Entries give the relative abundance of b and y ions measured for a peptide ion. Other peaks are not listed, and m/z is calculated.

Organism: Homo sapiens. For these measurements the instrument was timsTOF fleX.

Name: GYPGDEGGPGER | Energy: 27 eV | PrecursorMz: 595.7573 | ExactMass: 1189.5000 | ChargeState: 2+
318.1448 (44) b3
458.2358 (14) y4
515.2573 (100) y5
572.2787 (78) y6
619.2358 (23) b6
701.3213 (48) y7
816.3483 (53) y8
873.3697 (33) y9
970.4225 (81) y10

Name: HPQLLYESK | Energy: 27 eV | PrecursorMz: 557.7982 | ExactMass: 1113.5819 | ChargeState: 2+
526.2507 (69) y4
752.4090 (79) b6
752.4189 (69) y6
880.4775 (19) y7
881.4516 (32) b7
977.5302 (100) y8

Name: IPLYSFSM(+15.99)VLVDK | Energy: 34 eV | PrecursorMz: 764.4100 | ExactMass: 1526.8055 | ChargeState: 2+
211.1441 (100) b2
262.1397 (57) y2
324.2282 (61) b3
361.2082 (68) y3
474.2922 (40) y4
487.2915 (39) b4
573.3607 (71) y5
574.3235 (57) b5
720.3961 (21) y6
721.3920 (34) b6
807.4280 (62) y7
808.4240 (53) b7
954.4965 (23) y8
1041.5286 (67) y9
1054.5278 (18) b9
1167.6118 (9) b10
1204.5918 (59) y10
1317.6759 (49) y11
1414.7286 (45) y12

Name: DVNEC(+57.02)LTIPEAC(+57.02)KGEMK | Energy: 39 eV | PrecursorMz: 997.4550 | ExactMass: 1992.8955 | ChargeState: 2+
592.3123 (67) y5
731.3029 (40) b6
823.3801 (82) y7
832.3505 (55) b7
1049.4755 (85) y9
1263.6072 (32) y11
1376.6913 (100) y12

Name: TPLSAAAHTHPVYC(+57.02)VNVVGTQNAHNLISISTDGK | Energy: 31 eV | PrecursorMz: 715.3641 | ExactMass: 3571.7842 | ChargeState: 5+
399.2238 (57) b4
420.2089 (40) y4
470.2609 (40) b5
494.2540 (81) b10^2
507.2409 (61) y5
592.3146 (100) b12^2
592.8171 (66) y11^2
620.3250 (32) y6
673.8462 (43) b13^2
707.3570 (9) y7
749.3940 (31) b8
753.8616 (86) b14^2
799.9103 (59) y15^2
803.3958 (96) b15^2
820.4411 (45) y8
828.4210 (53) y16^2
850.4418 (50) b9
860.4172 (97) b16^2
877.9552 (85) y17^2
909.9514 (67) b17^2
927.4894 (51) y18^2
984.5109 (46) y19^2
987.5007 (36) b10
1038.5201 (31) b20^2
1047.5681 (46) y10
1084.5535 (36) b11
1183.6218 (9) b12
1184.6270 (23) y11